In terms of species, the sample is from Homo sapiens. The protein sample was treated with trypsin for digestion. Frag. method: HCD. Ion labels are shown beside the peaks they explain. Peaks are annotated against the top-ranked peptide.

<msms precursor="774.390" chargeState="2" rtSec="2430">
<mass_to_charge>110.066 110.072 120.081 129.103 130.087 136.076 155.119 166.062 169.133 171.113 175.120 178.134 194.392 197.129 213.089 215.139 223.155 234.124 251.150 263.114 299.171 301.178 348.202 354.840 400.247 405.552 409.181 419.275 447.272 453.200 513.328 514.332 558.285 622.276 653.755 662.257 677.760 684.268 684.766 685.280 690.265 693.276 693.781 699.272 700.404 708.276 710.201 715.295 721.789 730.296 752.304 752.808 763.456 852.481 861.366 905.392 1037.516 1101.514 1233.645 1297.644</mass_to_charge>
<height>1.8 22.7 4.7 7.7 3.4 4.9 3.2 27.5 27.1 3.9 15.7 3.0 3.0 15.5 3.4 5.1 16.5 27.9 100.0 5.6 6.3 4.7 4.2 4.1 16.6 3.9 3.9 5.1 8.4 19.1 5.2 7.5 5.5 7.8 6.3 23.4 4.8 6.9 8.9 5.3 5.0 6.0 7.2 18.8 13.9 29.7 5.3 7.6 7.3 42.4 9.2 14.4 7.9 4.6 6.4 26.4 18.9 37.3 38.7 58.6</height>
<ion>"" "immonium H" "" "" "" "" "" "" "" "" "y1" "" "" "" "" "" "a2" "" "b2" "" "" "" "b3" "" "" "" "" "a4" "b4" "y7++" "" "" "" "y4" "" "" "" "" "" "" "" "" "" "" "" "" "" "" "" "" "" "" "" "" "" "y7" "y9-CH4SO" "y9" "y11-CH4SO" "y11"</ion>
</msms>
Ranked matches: {"LHPVPVPADWM[Oxidation]NR": "fairly high, 90%"}
PTMs: oxidation on M11 | Elemental formula: C70H106N20O18S | Monoisotopic mass: 1546.7715 Da | Matched intensity: 46% | Bond coverage: 6 of 12 | From protein: Neurogenic locus notch homolog protein 2 (NOTCH2, Q04721) | Species: Homo sapiens | Observed mass: 1546.765 Da